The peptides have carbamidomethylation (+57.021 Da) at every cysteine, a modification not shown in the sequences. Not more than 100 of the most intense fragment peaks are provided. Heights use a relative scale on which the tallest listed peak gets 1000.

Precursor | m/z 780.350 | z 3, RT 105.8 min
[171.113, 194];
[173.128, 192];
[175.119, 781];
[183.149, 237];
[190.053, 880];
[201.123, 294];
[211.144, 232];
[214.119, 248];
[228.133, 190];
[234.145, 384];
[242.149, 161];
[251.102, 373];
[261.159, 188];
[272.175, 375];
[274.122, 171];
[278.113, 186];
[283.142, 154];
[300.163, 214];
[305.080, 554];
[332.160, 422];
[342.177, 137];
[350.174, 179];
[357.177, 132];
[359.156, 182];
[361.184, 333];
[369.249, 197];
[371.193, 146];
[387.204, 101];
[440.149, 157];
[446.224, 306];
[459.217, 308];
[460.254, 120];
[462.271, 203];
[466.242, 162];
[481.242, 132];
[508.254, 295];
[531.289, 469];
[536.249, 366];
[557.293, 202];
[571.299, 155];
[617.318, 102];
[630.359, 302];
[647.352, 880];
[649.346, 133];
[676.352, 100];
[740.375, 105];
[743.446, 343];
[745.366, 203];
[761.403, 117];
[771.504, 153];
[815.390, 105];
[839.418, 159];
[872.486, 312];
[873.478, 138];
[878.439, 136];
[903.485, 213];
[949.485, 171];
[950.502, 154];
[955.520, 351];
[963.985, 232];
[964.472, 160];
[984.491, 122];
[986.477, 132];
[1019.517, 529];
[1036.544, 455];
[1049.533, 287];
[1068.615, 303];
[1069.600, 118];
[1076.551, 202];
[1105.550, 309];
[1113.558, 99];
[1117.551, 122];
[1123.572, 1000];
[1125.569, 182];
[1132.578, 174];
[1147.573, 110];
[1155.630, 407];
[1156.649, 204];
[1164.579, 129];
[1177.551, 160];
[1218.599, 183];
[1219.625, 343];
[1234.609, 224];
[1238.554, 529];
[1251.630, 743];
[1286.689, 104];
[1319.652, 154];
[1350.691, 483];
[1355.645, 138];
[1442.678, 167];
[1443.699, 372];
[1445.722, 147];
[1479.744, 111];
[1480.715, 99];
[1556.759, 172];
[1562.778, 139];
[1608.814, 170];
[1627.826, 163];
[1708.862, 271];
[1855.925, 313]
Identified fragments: y1 at 175.119, b1 at 190.053, b2 at 305.080, int(QEV) at 357.177, int(TQE) at 359.156, a3 at 440.149, y11-H2O²⁺ at 617.318, y5 at 647.352, y13²⁺ at 740.375, y9-NH3 at 1019.517, y9 at 1036.544, y10 at 1123.572, y11-NH3 at 1234.609, y11 at 1251.630, y12 at 1350.691, y13 at 1479.744, y15 at 1708.862
Plausible peptides:
- [Acetyl]-M[Oxidation]DYYTQEVQSSSSKPEFVR | 0.99
Theoretical neutral mass: 2338.0423 Da
Intensity explained: 30%
Species: Schistosoma mansoni
Residues whose order the peaks leave open: T5-Q6, S11-K14, P15-V18

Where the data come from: Species of origin: Schistosoma mansoni. Recorded for this sample: material: male head; time: adult, 45 days after mouse infection; sex: male. Proteolytic enzyme: trypsin.